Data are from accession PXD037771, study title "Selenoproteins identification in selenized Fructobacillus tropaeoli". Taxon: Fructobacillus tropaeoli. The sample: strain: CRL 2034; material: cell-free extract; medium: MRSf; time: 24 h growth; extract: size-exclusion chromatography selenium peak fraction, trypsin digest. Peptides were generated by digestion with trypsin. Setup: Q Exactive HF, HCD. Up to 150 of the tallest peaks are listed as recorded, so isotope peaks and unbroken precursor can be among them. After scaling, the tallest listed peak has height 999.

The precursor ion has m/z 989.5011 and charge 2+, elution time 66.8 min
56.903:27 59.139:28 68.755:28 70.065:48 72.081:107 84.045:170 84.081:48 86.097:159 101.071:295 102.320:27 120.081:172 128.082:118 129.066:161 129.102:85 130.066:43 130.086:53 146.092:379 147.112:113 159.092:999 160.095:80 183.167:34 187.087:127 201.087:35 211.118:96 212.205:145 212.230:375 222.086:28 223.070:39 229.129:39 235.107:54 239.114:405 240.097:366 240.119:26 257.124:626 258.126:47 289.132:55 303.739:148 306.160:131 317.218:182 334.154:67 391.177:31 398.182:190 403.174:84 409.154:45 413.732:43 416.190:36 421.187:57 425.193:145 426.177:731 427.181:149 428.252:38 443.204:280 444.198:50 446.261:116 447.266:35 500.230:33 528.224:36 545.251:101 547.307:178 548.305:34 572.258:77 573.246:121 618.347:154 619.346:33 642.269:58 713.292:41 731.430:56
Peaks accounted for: 147.112 (y1); 317.218 (y3); 446.261 (y4); 547.307 (y5); 618.347 (y6); 731.430 (y7); 257.124 (b2); 443.204 (b3); 129.102 (y1-H2O); 130.086 (y1-NH3); 428.252 (y4-H2O); 239.114 (b2-H2O); 240.097 (b2-NH3); 425.193 (b3-H2O); 426.177 (b3-NH3); 572.258 (b4-H2O); 573.246 (b4-NH3); 101.071 (a1); 229.129 (a2); 201.087 (internal-AE); 235.107 (internal-FS); 306.160 (internal-WF-CO); 334.154 (internal-WF); 403.174 (internal-WFS-H2O); 421.187 (internal-WFS); 72.081 (V immonium); 84.045 (E-H2O immonium); 84.081 (K-NH3 immonium); 86.097 (L/I immonium); 120.081 (F immonium); 159.092 (W immonium); 160.095 (W immonium M+1); 240.119 (b2-H2O M+1); 258.126 (b2 M+1); 427.181 (b3-NH3 M+1); 447.266 (y4 M+1); 548.305 (y5 M+1); 619.346 (y6 M+1)
Sequence: QQWFSAAEAEVLATEGLK [0.90]
Elemental formula: C89H136N22O29
Theoretical neutral mass: 1976.9844 Da
Share of listed intensity explained: 72%
Cleavages seen: 8 of 17
Source protein: Phosphoketolase (FTRO_0080320, A0A3F3H105)
Taxon: Fructobacillus tropaeoli
Measured neutral mass: 1976.988 Da
Order taken from the database: F4-V11, G16-L17